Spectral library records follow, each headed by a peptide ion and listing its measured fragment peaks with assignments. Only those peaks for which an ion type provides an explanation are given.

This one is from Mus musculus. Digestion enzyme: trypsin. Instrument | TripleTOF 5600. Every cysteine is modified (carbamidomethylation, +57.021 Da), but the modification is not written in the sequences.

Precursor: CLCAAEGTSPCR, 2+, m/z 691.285
133.041	208	a1
246.127	999	a2
274.123	573	b2
303.114	204	internal CAA
415.178	467	y3-NH3
432.205	153	y3
519.235	355	y4
660.264	166	y6-NH3
677.299	573	y6
788.344	208	y7-H2O
806.333	573	y7
860.359	101	y8-NH3
877.377	624	y8
930.421	167	y9-H2O
948.427	624	y9
1090.433	153	y10-H2O
1108.459	517	y10
Conf.: 99%

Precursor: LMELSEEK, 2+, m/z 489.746
147.113	999	y1
217.135	998	a2
258.140	641	y2-H2O
276.160	809	y2
294.153	441	y5-H2O++
492.227	998	y4
716.341	562	y6-H2O
734.366	763	y6
865.383	598	y7
Conf.: 99%

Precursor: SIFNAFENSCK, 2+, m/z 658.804
120.081	895	imm. F
173.129	999	a2
394.168	434	y3
508.227	333	y4
637.258	317	y5
784.341	480	y6
855.364	360	y7
969.409	420	y8
1116.460	421	y9
Conf.: 99%